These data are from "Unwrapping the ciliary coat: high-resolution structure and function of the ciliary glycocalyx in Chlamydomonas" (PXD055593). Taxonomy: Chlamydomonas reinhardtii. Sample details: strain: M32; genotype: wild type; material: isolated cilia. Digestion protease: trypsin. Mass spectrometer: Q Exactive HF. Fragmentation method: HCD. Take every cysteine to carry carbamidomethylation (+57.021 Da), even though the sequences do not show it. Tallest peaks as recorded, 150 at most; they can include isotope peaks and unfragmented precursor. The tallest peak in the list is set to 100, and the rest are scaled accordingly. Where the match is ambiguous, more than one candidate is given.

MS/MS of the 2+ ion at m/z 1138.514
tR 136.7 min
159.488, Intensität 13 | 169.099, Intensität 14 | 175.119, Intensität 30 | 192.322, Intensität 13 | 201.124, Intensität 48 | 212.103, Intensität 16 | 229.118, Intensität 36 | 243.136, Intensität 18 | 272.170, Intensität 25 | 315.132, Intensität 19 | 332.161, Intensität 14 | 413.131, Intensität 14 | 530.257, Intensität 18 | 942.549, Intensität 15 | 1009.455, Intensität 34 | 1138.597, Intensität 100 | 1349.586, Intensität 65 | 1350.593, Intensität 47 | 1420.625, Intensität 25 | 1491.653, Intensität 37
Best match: DLEDAQLAAPQDSTYQHMSR
Estimated confidence: fairly confident
Alternatives: none in contention
PTMs: none
Molecular formula: C94H146N28O36S
Monoisotopic mass: 2275.0175 Da
Intensity explained: 63%
Bonds covered: 7 of 19
Protein's organism: Chlamydomonas reinhardtii
Neutral mass: 2275.013 Da
Termini: one end was not made by the enzyme
Labelled peaks:
y1+ 175.119
a2+ 201.124
b2+ 229.118
int(LE) 243.136
int(DAQ) 315.132
y4+ 530.257
y8+ 1009.455
y11+ 1349.586
y11+ isotope 1350.593
y12+ 1420.625
y13+ 1491.653